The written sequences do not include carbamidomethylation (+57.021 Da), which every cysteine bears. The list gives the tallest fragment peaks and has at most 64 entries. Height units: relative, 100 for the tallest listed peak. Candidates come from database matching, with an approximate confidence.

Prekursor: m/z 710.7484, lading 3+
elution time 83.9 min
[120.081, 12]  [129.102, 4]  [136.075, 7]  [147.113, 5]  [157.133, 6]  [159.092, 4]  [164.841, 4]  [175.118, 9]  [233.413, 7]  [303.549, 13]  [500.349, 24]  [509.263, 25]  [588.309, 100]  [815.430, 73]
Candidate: LLPAVAIDAPAVLAQVPSTQR [60%]
Precursor neutral mass: 2129.223 Da
Assignments: 588.309 y5, 815.430 y7, 175.118 y1

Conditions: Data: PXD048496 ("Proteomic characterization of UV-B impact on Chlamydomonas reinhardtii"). Derived from Chlamydomonas reinhardtii. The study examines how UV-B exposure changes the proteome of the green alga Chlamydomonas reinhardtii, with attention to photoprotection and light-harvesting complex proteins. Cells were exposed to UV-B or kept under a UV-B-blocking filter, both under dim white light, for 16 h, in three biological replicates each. Recorded for this sample: material: cells, membrane-enriched pellet; treatment: UV-B; time: 16 h; medium: High Salt Medium. Digestion was done with trypsin. Instrument of acquisition: Q Exactive HF.